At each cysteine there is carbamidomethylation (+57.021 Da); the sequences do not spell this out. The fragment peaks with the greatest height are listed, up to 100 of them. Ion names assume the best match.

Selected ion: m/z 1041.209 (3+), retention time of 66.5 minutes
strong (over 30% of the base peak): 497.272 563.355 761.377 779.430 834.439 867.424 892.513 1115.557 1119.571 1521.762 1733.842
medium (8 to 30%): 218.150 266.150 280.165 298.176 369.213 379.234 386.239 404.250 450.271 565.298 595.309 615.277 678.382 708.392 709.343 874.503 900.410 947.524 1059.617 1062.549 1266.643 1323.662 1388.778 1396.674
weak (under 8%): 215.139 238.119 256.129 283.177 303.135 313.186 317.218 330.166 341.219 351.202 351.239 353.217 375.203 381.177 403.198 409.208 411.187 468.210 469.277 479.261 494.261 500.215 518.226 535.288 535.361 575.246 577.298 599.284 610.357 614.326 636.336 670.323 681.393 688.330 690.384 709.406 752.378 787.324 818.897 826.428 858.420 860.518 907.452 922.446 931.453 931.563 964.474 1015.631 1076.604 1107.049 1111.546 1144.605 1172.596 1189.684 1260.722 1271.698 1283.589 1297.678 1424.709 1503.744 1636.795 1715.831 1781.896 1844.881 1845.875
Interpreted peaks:
218.150	y2
317.218	y3
404.250	y4
535.288	y5
636.336	y6
834.439	y8
947.524	y9
1062.549	y10
1119.571	y11
1266.643	y12
1323.662	y13
1424.709	y14
1521.762	y15
761.377	y15 2+
1636.795	y16
818.897	y16 2+
1733.842	y17
867.424	y17 2+
931.453	y18 2+
1115.557	y22 2+
215.139	b2
330.166	b3
595.309	b6
708.392	b7
779.430	b8
892.513	b9
1076.604	b11
1189.684	b12
1260.722	b13
1388.778	b14
386.239	y4-H2O
1503.744	y15-H2O
752.378	y15-H2O 2+
1715.831	y17-H2O
858.420	y17-H2O 2+
1844.881	y18-NH3
922.446	y18-H2O 2+
1107.049	y22-NH3 2+
409.208	b4-H2O
577.298	b6-H2O
690.384	b7-H2O
874.503	b9-H2O
238.119	int PTG-H2O
256.129	int PTG
266.150	int PPA
280.165	int IPS-H2O
298.176	int IPS
313.186	int LAQ
353.217	int PAIA
369.213	int AIPS
379.234	int PPAI
381.177	int DPPA
403.198	int PTGF
411.187	int PDPT
450.271	int PPAIA
468.210	int PDPTG
497.272	int PSLAQ
518.226	int PTTMS
563.355	int PPAIAI
575.246	int PTGFGD
615.277	int PDPTGF
1845.875	y18-NH3 isotope
Top candidate: TIDPPAIAIPSLAQPDPTGFGDIPTTMSVAK
Confidence: 99%
Monoisotopic mass: 3120.6053 Da
Bond coverage: 24 of 30
From protein: Slr1557 protein (slr1557, P74588)
Observed mass: 3120.605 Da
Order not fixed by the main ion series: T1-I2, P4-A6, P10-S11, P24-T25, A30-K31

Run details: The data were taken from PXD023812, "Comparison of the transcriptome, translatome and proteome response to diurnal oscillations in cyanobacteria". The sample comes from Synechocystis sp. PCC 6803 substr. GT-I. Sample conditions: strain: PCC 6803 substrain GT-I; material: cells; medium: BG-11; setting: turbidostat photobioreactor, artificial day-night light regime, 7% CO2. Protease used: trypsin. Acquired on Q Exactive HF with HCD.